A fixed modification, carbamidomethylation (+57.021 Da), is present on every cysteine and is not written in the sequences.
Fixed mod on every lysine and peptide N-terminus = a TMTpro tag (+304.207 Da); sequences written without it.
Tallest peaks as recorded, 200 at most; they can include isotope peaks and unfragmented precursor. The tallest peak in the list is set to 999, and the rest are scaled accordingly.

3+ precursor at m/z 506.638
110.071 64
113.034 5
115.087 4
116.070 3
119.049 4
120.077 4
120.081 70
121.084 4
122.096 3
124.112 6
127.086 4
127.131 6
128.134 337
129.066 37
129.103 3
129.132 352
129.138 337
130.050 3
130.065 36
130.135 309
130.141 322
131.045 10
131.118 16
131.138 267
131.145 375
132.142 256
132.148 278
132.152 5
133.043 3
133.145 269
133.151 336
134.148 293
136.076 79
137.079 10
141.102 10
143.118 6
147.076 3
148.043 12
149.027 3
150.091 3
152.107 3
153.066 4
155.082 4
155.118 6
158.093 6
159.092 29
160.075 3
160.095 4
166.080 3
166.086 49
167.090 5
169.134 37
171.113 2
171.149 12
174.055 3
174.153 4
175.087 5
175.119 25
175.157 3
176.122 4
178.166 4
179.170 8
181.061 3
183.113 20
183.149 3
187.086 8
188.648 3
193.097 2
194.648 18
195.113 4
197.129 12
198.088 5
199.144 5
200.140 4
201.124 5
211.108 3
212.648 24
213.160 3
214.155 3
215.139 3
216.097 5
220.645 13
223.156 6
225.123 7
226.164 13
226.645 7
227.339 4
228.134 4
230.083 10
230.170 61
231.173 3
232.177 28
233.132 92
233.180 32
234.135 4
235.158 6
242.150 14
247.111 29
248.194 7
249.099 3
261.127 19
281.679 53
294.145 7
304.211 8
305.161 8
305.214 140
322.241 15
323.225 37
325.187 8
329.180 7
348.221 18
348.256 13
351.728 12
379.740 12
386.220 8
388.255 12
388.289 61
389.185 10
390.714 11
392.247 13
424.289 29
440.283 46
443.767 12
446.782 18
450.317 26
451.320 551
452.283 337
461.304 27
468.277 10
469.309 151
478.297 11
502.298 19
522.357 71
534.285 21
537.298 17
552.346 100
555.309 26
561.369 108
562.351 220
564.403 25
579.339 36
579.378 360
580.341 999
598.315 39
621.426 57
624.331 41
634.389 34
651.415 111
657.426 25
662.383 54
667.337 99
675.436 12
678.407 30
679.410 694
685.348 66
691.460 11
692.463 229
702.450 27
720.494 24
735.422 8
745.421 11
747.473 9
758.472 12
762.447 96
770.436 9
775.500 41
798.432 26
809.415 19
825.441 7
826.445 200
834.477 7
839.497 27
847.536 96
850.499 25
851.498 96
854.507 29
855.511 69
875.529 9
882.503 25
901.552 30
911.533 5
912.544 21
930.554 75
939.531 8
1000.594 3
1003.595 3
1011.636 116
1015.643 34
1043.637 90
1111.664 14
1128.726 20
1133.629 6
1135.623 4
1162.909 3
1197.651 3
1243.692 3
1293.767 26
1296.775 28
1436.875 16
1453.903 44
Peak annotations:
ion	m/z
y1 +K	451.320
y1^2+	226.164
y2 +Q	579.378
y3 +I	692.463
y4 +M(+15.99)	839.497
b1 +F	452.283
b2 +Q	580.341
b3 +V	679.410
b4 +M(+15.99)	826.445
b5 +I	939.531
y2-H2O	561.369
y2-NH3	562.351
y2-NH3^2+	281.679
y3-NH3	675.436
y4-CH4SO	775.500
b3-NH3	662.383
b4-CH4SO	762.447
b4-NH3	809.415
b5-CH4SO	875.529
b6-CH4SO	1003.595
a1	424.289
a2	552.346
a3	651.415
a5	911.533
int. QV-CO	200.140
int. IQ-CO	214.155
int. QV	228.134
int. M(+15.99)I-CO	233.132
int. IQ	242.150
int. VM(+15.99)	247.111
int. M(+15.99)I	261.127
int. M(+15.99)IQ	389.185
immonium F	120.081
tag ion	305.214
reporter	127.131
reporter	128.134
reporter	129.132
reporter	129.138
reporter	130.135
reporter	130.141
reporter	131.138
reporter	131.145
reporter	132.142
reporter	132.148
reporter	132.152
reporter	133.145
reporter	133.151
reporter	134.148
immonium F M+1	121.084
int. M(+15.99)I-CO M+1	234.135
Possible peptides:
1. FQVM(+15.99)IQK (99%)
Theoretical neutral mass: 1516.8933 Da
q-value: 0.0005
Species: Rattus norvegicus
Observed mass: 1516.892 Da
Order taken from the database: none

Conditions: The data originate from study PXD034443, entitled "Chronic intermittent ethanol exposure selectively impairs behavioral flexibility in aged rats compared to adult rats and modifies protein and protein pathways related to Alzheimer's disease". The biological material was derived from Rattus norvegicus. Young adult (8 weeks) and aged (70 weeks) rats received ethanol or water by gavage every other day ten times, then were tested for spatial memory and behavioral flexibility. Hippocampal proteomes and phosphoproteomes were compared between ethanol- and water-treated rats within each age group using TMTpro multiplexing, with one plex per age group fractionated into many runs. Proteolysis: trypsin. Measurements were performed with Q Exactive HF as the instrument.